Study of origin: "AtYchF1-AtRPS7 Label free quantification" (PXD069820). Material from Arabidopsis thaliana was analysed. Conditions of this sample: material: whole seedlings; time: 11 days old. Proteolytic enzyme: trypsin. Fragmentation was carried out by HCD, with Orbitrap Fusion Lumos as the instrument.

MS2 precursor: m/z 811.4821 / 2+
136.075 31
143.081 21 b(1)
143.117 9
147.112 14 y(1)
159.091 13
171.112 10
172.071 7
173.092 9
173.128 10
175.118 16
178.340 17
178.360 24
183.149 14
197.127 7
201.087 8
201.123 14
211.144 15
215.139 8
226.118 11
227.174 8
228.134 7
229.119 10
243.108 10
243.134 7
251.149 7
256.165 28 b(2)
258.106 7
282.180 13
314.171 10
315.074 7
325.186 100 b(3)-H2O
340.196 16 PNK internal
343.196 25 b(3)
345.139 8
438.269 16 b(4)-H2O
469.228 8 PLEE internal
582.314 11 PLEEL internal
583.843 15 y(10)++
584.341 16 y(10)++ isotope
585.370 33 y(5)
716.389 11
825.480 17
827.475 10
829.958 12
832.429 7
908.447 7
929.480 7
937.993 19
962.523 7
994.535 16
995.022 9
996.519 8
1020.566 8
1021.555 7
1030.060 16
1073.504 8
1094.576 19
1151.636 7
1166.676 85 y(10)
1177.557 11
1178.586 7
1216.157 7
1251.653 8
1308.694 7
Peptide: [Carbamyl]-VISIPLEELPNKVK
Probability correct: 35%
Next best: other (confidence 65%)
Precursor neutral mass: 1620.950 Da